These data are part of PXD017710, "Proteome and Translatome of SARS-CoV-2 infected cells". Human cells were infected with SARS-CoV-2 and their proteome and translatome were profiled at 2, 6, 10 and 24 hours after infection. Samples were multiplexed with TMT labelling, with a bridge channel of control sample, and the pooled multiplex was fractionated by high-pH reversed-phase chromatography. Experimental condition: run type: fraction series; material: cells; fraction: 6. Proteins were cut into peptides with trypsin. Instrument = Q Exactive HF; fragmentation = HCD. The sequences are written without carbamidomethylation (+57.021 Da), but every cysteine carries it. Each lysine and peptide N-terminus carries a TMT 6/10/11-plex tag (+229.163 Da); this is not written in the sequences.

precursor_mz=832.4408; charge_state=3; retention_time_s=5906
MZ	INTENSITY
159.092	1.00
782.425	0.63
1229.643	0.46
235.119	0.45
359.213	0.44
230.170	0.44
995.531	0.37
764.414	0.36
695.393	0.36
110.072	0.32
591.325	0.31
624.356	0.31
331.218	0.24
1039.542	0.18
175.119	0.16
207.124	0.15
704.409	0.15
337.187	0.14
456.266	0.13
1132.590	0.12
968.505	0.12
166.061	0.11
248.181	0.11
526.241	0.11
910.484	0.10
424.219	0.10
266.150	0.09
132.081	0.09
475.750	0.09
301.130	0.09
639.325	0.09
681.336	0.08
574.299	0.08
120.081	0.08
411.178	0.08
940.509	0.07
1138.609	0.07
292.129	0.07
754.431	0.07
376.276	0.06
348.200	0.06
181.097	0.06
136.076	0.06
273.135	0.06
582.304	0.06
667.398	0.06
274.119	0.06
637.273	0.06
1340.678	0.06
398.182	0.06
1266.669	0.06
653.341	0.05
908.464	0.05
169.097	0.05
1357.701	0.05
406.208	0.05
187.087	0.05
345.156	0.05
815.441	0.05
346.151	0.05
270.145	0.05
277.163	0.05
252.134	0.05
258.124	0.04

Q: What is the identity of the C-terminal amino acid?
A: It is arginine (R).

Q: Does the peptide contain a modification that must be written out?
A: Nope.

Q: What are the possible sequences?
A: EPPAASWAVQPHYQLPTAFR, 0.99

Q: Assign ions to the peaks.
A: {"110.07": "immonium H", "120.08": "immonium F", "136.08": "immonium Y", "159.09": "immonium W", "169.10": "int. PA", "175.12": "y1+", "207.12": "int. PH-CO", "230.17": "tag ion", "235.12": "int. PH", "252.13": "int. PTA-H2O", "258.12": "int. WA", "266.15": "int. PPA", "270.15": "int. PTA", "273.14": "int. HY-CO", "274.12": "int. SW", "292.13": "int. YQ", "301.13": "int. HY", "331.22": "a1+", "337.19": "int. PPAA", "345.16": "int. ASW", "359.21": "b1+", "398.18": "int. PHY", "424.22": "int. PPAAS", "456.27": "b2+", "526.24": "int. QPHY", "574.30": "y5-NH3+", "591.33": "y5+", "624.36": "b4+", "639.33": "int. PHYQL", "667.40": "a5+", "695.39": "b5+", "704.41": "y6+", "754.43": "a6+", "764.41": "y13++", "782.43": "b6+", "815.44": "y7-NH3+", "940.51": "a7+", "968.51": "b7+", "995.53": "y8+", "1039.54": "b8+", "1132.59": "y9+", "1138.61": "b9+", "1229.64": "y10+", "1266.67": "b10+", "1340.68": "y11-NH3+", "1357.70": "y11+"}

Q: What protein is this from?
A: Xaa-Arg dipeptidase (PM20D2, Q8IYS1), residues 69 to 88.

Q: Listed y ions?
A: y1, y5, y6, y8, y9, y10, y11 and y13.

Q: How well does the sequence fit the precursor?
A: Theory gives m/z 832.4393; the error is then +1.8 ppm.

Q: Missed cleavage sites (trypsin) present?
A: Count: 0.